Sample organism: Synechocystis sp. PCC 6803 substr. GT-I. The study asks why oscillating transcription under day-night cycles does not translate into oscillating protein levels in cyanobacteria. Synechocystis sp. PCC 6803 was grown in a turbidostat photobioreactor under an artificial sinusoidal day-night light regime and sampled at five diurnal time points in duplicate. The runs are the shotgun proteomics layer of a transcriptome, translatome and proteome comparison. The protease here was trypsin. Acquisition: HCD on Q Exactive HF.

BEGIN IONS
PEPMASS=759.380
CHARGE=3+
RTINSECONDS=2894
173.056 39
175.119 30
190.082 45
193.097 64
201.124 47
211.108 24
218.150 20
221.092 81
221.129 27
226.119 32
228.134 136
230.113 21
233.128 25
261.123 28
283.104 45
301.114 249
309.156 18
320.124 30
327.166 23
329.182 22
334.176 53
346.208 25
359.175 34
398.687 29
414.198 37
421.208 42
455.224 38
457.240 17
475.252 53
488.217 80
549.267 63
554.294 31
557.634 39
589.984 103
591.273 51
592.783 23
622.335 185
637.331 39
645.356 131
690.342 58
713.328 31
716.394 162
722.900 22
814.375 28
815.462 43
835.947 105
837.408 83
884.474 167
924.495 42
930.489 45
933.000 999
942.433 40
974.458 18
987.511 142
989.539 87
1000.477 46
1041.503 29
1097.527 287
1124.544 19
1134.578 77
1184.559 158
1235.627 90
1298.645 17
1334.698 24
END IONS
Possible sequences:
1) VQMEPQTQVTFGDVAGIEQAK 0.99
Modifications: none
Chemical formula: C98H158N26O34S
Calculated mass: 2275.1154 Da
Share of listed intensity explained: 30%
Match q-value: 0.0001
Organism: Synechocystis sp.
Neutral mass: 2275.118 Da
Residues whose order the peaks leave open: V1-Q2, P5-Q6, G16-I17, A20-K21
Fragment ions:
- y7, 716.39
- y10, 987.51
- b2, 228.13
- y6, 645.36
- y12, 1235.63
- b4, 488.22
- y11, 1134.58
- y4, 475.25
- y2-NH3, 201.12
- y9, 930.49
- y8, 815.46
- b8, 942.43
- internal-PQTQ, 455.22
- b3, 359.18
- internal-PQTQV, 554.29
- b6, 713.33
- internal-FGD, 320.12
- b9, 1041.50
- b7, 814.38
- y3, 346.21
- y13, 1334.70
- b2-NH3, 211.11
- internal-PQT, 327.17
- y3-NH3, 329.18
- y2, 218.15
- b10-H2O, 1124.54
- internal-PQT-H2O, 309.16
- y4-H2O, 457.24
Another precursor seems to contribute: GYISPYFVTDAER, 2+, precursor 759.37. Ions: y1 175.12, b2 221.09, b3 334.18, b4 421.21, y5 591.27, y6 690.34, y7 837.41, y8 1000.48, y9 1097.53, y10 1184.56